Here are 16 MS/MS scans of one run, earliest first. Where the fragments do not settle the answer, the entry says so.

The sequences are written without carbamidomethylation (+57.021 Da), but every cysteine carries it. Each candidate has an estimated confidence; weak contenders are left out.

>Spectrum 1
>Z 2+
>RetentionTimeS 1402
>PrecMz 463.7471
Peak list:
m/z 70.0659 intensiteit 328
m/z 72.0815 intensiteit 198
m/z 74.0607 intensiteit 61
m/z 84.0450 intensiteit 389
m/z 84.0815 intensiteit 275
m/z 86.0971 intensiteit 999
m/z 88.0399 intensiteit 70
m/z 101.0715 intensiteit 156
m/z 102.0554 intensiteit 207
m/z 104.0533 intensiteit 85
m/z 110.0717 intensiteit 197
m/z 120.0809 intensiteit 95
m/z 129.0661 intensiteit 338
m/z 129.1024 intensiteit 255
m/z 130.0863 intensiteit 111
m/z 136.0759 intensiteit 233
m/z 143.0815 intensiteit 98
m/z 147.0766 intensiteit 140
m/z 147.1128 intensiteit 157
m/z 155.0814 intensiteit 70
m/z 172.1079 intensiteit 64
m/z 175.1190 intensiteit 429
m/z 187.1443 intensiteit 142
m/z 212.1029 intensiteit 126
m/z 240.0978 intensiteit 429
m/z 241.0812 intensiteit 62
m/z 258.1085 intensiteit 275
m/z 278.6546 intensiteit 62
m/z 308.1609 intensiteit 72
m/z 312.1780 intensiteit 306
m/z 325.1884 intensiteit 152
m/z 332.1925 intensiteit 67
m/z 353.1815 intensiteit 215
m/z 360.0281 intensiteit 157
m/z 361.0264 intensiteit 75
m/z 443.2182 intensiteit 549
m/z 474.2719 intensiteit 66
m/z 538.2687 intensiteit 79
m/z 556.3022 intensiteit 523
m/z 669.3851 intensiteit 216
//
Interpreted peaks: 175.12 y1 +R, 312.18 y2 +H, 443.22 y3 +M, 556.30 y4 +L, 278.65 y4²⁺, 669.39 y5 +I, 258.11 b2 +EQ, 240.10 b2-H2O, 241.08 b2-NH3, 353.18 b3-H2O, 102.06 a1, 84.05 imm E-H2O, 86.10 imm L/I, 101.07 imm Q, 104.05 imm M, 110.07 imm H
Possible sequences: {"EQILMHR": "strong"}
Molecular formula: C39H67N13O11S
Precursor error: -0.8 ppm
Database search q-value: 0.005

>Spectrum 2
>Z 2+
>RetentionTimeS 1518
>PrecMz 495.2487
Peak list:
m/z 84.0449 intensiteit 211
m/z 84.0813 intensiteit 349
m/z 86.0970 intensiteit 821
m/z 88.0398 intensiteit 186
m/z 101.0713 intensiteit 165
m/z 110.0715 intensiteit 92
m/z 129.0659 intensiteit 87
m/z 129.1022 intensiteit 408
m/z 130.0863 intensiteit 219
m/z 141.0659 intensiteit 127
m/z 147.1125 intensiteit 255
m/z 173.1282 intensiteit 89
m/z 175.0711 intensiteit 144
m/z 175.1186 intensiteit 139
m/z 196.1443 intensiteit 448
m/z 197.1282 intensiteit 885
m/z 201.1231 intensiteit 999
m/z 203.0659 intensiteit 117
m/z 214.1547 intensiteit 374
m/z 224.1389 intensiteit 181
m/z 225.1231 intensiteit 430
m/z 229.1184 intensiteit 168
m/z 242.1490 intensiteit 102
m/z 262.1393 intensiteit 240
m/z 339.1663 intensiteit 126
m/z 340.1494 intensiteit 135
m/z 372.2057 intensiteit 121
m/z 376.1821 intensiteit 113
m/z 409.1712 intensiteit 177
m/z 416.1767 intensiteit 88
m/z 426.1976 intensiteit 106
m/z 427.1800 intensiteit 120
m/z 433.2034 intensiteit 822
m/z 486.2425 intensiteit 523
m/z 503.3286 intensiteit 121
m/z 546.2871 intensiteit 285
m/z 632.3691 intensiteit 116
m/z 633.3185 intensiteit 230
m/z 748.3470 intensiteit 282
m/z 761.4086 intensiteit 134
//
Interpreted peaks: 147.11 y1 +K, 262.14 y2 +D, 376.18 y3 +N, 433.20 y4 +G, 546.29 y5 +L, 633.32 y6 +S, 748.35 y7 +D, 242.15 b2 +QL, 129.10 y1-H2O, 130.09 y1-NH3, 416.18 y4-NH3, 224.14 b2-H2O, 225.12 b2-NH3, 339.17 b3-H2O, 340.15 b3-NH3, 426.20 b4-H2O, 427.18 b4-NH3, 101.07 a1, 214.15 a2, 486.24 prec-H2O²⁺, 173.13 int SL-CO, 175.07 int DS-CO, 201.12 int SL, 203.07 int DS, 229.12 int LD, 84.04 imm Q-NH3, 84.08 imm K-NH3, 86.10 imm L/I, 88.04 imm D
Possible sequences: {"QLDSLGNDK": "very strong"}
Molecular formula: C40H68N12O17
Precursor error: +0.3 ppm
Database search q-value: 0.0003

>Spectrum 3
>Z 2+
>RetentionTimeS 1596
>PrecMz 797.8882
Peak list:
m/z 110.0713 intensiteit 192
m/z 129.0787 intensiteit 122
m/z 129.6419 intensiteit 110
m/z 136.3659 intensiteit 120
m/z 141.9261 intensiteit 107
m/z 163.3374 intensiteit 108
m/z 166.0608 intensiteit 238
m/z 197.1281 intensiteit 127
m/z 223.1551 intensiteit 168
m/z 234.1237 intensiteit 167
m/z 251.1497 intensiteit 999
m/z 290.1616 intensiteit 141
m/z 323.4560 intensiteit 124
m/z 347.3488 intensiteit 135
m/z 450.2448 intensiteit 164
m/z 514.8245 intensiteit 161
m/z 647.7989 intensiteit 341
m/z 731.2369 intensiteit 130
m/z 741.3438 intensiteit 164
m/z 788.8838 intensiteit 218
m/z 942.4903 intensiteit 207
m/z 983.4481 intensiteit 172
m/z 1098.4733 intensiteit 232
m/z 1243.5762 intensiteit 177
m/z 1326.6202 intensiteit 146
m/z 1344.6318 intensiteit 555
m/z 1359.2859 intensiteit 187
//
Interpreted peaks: 450.24 y3 +QFR, 942.49 y7, 1243.58 y10 +EGD, 1344.63 y11 +T, 741.34 y12²⁺ +H, 251.15 b2 +LH, 1326.62 y11-H2O, 223.16 a2, 788.88 prec-H2O²⁺, 110.07 imm H
Possible sequences: {"LHTEGDNQLHQFR": "strong"}
Molecular formula: C68H103N23O22
Precursor error: -1.9 ppm
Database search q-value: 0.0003

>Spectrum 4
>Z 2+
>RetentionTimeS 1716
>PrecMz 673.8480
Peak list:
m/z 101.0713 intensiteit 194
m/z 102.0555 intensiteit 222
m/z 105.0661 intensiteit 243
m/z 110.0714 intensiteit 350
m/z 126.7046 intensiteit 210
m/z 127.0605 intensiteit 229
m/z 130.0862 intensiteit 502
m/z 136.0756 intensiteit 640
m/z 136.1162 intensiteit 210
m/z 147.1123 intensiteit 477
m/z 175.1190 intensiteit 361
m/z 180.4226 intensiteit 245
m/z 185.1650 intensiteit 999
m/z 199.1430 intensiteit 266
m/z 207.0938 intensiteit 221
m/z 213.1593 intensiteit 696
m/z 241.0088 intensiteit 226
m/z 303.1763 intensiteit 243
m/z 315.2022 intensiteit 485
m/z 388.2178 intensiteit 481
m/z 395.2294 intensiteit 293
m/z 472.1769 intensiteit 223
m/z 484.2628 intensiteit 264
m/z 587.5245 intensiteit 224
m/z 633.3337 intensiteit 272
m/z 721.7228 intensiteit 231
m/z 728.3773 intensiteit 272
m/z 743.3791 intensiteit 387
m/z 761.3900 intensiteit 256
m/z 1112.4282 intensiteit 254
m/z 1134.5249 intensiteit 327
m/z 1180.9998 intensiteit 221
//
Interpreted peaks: 147.11 y1 +K, 395.23 y3 +TF, 633.33 y5 +TH, 761.39 y6 +Q, 1134.52 y10, 213.16 b2 +IV, 130.09 y1-NH3, 743.38 y6-H2O, 185.17 a2, 101.07 imm Q, 110.07 imm H
Possible sequences: {"IVANGMQTHTFK": "strong"}
Molecular formula: C59H95N17O17S
Precursor error: +0.1 ppm
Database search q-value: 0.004

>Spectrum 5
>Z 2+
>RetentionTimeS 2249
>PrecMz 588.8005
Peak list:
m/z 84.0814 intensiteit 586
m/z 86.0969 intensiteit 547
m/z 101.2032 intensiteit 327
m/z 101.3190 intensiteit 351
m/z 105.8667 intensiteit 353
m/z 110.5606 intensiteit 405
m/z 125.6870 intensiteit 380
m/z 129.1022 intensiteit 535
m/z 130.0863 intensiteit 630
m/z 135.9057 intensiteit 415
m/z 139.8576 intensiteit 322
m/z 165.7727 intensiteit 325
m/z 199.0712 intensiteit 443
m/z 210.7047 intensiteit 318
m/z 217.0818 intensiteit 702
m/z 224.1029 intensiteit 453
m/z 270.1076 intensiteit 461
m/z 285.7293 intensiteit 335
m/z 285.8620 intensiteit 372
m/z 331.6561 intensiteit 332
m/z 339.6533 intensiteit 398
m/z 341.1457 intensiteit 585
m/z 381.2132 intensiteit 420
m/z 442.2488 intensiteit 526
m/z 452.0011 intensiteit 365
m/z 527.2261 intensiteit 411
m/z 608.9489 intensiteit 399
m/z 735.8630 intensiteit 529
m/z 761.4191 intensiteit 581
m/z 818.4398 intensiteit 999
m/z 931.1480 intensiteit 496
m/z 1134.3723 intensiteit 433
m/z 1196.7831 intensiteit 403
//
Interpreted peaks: 761.42 y7, 381.21 y7²⁺, 818.44 y8 +G, 217.08 b2 +ES, 129.10 y1-H2O, 130.09 y1-NH3, 199.07 b2-H2O, 270.11 b3-H2O, 341.15 b4-H2O, 84.08 imm K-NH3
Possible sequences: {"ESAAGPTSMVVK": "strong"}
Molecular formula: C49H85N13O18S
Precursor error: +0.7 ppm
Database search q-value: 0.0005

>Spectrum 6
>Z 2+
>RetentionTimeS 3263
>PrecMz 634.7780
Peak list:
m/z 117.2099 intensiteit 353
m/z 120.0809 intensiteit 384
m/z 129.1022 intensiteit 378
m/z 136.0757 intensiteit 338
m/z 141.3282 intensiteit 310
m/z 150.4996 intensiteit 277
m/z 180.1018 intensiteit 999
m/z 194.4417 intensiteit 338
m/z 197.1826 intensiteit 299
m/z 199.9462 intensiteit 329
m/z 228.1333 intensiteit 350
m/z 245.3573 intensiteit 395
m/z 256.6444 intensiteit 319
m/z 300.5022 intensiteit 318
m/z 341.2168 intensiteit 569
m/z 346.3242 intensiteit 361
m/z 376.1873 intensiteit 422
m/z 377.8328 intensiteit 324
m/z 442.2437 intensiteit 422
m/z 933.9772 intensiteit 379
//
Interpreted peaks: no assignments
Possible sequences: not identified

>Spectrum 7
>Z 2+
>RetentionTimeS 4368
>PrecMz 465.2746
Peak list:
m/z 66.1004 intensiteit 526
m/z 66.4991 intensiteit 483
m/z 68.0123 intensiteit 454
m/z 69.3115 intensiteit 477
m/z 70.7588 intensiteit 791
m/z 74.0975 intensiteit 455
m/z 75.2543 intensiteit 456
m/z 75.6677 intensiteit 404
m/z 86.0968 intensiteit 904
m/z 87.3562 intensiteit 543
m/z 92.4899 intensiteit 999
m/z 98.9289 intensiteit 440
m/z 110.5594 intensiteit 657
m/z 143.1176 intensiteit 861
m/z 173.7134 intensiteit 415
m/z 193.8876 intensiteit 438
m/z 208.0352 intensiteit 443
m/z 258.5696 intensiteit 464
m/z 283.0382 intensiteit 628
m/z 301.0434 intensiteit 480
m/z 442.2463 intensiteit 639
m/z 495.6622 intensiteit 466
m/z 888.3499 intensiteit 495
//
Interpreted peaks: 442.25 b4, 86.10 imm L/I
Possible sequences: {"EGRVLVEK": "weak"}

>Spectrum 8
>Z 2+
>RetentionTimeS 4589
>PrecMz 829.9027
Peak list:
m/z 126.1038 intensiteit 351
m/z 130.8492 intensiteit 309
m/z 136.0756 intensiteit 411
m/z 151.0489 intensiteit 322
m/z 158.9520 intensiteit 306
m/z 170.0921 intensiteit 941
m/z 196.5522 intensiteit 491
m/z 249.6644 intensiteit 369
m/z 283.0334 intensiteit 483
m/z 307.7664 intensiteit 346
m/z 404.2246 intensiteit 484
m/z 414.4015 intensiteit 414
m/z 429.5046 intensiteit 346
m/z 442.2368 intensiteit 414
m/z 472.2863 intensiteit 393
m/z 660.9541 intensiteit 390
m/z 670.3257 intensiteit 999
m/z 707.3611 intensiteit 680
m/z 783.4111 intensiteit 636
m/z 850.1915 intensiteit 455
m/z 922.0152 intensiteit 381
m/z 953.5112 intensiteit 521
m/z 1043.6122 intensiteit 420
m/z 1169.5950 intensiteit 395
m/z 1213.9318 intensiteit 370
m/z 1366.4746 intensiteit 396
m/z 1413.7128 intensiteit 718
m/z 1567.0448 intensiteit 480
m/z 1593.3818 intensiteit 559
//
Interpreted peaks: 404.22 y3 +TQR, 670.33 y5 +HE, 783.41 y6 +I, 953.51 y8 +AV, 1169.60 y10 +TD, 1413.71 y12 +PF, 707.36 y12²⁺
Possible sequences: {"NMPFTDAVIHETQR": "strong"}
Molecular formula: C71H111N21O23S
Precursor error: +1.6 ppm
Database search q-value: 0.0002

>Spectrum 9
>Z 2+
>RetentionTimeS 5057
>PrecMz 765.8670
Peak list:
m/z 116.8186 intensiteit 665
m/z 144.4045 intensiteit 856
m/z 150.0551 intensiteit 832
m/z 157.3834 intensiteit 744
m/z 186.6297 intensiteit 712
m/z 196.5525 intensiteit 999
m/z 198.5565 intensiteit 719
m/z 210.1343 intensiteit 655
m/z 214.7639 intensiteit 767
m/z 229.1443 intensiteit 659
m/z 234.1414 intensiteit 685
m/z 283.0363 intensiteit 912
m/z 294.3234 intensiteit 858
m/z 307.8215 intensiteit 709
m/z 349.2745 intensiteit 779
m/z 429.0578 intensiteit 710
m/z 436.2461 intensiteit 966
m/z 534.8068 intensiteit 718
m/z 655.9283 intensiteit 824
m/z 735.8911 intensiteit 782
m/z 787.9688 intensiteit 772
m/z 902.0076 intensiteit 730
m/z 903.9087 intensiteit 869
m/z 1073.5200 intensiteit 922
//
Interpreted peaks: no assignments
Possible sequences: no reliable match

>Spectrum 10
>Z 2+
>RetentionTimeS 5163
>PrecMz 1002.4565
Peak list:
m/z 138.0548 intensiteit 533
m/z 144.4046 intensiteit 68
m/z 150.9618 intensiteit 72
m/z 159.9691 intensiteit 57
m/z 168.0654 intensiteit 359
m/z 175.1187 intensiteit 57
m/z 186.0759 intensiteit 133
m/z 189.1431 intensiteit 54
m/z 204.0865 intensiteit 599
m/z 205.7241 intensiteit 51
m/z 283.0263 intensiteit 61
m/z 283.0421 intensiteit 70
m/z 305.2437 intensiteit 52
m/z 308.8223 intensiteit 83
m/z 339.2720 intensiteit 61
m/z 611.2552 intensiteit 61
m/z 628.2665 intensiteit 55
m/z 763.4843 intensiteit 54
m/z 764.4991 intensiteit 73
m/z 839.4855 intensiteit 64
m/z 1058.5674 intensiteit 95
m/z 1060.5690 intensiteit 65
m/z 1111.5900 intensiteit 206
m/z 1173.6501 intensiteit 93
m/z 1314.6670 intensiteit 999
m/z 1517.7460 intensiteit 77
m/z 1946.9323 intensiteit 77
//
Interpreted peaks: no assignments
Possible sequences: unassigned

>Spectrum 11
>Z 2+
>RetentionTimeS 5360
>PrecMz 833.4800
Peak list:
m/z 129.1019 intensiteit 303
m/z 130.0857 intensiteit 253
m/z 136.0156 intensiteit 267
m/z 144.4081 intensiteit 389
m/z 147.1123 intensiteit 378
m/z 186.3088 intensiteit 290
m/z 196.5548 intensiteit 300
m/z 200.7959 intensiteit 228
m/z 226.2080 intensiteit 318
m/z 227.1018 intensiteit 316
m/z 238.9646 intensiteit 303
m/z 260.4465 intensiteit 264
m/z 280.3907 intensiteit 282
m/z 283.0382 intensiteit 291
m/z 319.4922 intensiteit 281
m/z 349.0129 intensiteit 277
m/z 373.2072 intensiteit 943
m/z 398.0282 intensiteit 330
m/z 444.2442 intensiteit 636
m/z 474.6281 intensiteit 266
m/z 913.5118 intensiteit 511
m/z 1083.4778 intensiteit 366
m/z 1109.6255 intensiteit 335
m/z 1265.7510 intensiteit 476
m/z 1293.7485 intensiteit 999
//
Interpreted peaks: 147.11 y1 +K, 373.21 y3 +PE, 444.24 y4 +A, 913.51 b8, 1109.63 b10 +PV, 1293.75 b12 +LA, 129.10 y1-H2O, 130.09 y1-NH3, 1265.75 a12, 227.10 int PE
Possible sequences: {"RSDIQLLSPVLAPEK": "strong"}
Molecular formula: C74H128N20O23
Precursor error: -0.4 ppm
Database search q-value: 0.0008

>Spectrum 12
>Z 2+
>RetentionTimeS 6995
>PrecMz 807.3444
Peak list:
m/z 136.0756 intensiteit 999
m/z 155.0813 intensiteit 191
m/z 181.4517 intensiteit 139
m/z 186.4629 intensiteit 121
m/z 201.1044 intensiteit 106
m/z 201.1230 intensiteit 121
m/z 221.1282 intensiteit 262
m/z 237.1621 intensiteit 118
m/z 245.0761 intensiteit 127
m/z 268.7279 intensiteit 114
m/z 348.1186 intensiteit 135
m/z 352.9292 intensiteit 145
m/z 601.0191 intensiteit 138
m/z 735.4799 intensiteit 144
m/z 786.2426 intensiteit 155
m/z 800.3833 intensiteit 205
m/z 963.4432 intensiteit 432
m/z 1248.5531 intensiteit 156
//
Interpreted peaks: 800.38 y6, 963.44 y7 +Y, 1248.55 y10 +GPM, 348.12 b3-H2O, 155.08 int GP, 245.08 int DE, 136.08 imm Y
Possible sequences: {"DSYGPMYFDEYVK": "strong"}
Molecular formula: C75H100N14O24S
Precursor error: -0.8 ppm
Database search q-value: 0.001

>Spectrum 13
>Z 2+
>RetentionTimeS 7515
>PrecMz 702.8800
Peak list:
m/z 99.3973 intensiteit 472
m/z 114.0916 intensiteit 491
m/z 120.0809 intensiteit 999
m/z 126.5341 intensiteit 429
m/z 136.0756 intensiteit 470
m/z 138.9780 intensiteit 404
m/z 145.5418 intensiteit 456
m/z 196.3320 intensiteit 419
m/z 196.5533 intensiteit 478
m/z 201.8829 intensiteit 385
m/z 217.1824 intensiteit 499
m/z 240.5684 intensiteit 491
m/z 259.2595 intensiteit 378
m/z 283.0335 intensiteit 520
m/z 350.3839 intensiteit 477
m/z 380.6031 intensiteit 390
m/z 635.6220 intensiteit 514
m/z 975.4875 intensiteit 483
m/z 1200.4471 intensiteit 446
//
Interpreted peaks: 975.49 y8
Possible sequences: {"ISTKAICLQDQK": "weak"}

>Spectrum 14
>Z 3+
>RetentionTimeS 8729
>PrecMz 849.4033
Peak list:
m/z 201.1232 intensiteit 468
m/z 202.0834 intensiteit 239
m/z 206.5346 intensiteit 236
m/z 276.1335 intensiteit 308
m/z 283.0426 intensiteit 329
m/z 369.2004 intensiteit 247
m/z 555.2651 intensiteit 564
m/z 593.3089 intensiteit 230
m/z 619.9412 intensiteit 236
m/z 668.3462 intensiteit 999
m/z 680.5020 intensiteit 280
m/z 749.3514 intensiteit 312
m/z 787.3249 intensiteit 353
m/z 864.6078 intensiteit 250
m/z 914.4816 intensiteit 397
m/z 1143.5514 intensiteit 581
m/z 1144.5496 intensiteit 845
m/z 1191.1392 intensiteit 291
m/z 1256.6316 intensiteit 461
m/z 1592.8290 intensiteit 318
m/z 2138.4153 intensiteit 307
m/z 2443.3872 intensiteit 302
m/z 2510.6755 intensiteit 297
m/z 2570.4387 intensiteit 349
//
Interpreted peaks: 369.20 y3 +HGR, 555.27 y5 +GE, 668.35 y6 +L, 914.48 y8 +FV, 1143.55 y11 +GGD, 1256.63 y12 +L, 201.12 a2, 276.13 int FQ
Possible sequences: {"DLPSIQDDMFQLGGDFVLGEHGR": "strong"}
Molecular formula: C111H168N30O37S
Precursor error: -1.0 ppm
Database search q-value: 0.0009

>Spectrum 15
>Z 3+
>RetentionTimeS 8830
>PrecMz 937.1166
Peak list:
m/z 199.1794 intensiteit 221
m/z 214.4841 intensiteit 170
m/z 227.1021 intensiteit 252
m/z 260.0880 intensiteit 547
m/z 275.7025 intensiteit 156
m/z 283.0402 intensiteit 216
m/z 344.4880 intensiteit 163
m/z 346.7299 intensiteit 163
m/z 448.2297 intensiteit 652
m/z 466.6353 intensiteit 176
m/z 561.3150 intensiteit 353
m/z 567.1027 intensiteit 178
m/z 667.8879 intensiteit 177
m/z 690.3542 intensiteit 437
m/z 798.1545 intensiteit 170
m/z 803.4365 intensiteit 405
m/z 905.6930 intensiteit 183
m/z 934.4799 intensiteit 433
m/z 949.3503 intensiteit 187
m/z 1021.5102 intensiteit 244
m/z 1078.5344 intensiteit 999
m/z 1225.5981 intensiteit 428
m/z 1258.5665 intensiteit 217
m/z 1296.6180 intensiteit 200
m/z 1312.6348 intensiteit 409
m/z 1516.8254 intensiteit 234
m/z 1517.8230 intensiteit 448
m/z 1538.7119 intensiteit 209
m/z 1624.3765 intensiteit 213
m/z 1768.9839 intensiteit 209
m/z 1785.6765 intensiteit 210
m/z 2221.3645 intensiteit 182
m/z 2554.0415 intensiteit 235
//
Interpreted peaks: 448.23 y3 +SWR, 561.32 y4 +L, 690.35 y5 +E, 803.44 y6 +L, 934.48 y7 +M, 1021.51 y8 +S, 1078.53 y9 +G, 1225.60 y10 +F, 1312.63 y11 +S, 1538.71 y13 +PE, 260.09 b3 +SGD, 227.10 int PE
Possible sequences: {"SGDLLASGTISGPDPESFGSMLELSWR": "strong"}
Molecular formula: C122H189N31O43S
Precursor error: +0.1 ppm
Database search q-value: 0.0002

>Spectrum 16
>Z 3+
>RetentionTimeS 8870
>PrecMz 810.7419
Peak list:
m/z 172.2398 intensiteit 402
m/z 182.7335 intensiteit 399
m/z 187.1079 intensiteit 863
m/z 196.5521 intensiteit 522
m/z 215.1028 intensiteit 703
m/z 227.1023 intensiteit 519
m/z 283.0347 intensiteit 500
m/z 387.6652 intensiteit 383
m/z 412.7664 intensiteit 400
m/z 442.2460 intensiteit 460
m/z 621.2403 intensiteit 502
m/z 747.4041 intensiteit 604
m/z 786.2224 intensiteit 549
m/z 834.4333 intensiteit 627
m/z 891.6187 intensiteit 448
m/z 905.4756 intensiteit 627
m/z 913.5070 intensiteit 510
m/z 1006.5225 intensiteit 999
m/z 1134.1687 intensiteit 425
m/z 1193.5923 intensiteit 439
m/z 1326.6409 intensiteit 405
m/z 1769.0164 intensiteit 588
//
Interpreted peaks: 747.40 y6, 834.43 y7 +S, 905.48 y8 +A, 1006.52 y9 +T, 215.10 b2 +DV, 187.11 a2
Possible sequences: {"DVSFDLTISEFAVTASPEVFQK": "weak"}

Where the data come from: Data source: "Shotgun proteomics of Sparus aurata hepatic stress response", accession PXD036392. This one is from Sparus aurata. The protease here was trypsin. The mass spectrometer used for acquisition was Q Exactive.